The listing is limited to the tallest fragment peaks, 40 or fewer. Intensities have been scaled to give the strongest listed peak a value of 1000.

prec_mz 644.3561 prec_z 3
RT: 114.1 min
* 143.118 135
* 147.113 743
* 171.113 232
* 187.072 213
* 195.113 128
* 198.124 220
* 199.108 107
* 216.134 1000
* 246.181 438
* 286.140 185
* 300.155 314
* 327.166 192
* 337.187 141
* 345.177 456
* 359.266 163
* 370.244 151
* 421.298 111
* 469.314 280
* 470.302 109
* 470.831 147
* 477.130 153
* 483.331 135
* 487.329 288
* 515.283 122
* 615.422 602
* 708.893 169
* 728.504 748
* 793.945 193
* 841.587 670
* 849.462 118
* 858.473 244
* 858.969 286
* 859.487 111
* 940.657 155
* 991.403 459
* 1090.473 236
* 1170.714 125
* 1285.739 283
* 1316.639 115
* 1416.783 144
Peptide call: SKEGLMDDDVLLKQIVK
Certainty: near certain
PTMs: none | Calculated monoisotopic mass: 1930.0445 Da | Precursor error: +1.0 ppm | Bond coverage: 13 of 16 | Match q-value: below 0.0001 | Source protein: Chromosome passenger complex (CPC) protein INCENP N terminal (LtaPh_3539500, A0A640KUY9) | Location: 139-155 | Order not shown by the fragments: S1-K2, G4-L5
Peaks accounted for:
* 143.118 135 (GL-CO internal)
* 147.113 743 (y1)
* 171.113 232 (GL internal)
* 187.072 213 (EG internal)
* 195.113 128 (?)
* 198.124 220 (b2-H2O)
* 199.108 107 (b2-NH3)
* 216.134 1000 (b2)
* 246.181 438 (y2)
* 286.140 185 (?)
* 300.155 314 (EGL internal)
* 327.166 192 (b3-H2O)
* 337.187 141 (?)
* 345.177 456 (b3)
* 359.266 163 (y3)
* 370.244 151 (LKQ internal)
* 421.298 111 (y7++)
* 469.314 280 (y4-H2O)
* 470.302 109 (y4-NH3)
* 470.831 147 (y8++)
* 477.130 153 (MDDD internal)
* 483.331 135 (LLKQ internal)
* 487.329 288 (y4)
* 515.283 122 (b5)
* 615.422 602 (y5)
* 708.893 169 (y12++)
* 728.504 748 (y6)
* 793.945 193 (y14++)
* 841.587 670 (y7)
* 849.462 118 (y15-H2O++)
* 858.473 244 (y15++)
* 858.969 286 (y15++ M+1)
* 859.487 111 (?)
* 940.657 155 (y8)
* 991.403 459 (b9)
* 1090.473 236 (b10)
* 1170.714 125 (y10)
* 1285.739 283 (y11)
* 1316.639 115 (b12)
* 1416.783 144 (y12)

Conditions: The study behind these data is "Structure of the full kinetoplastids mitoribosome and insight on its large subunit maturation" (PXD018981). Organisms in this study: Leishmania tarentolae and Trypanosoma cruzi cruzi. The proteins underwent trypsin digestion. Setup: Q Exactive, HCD.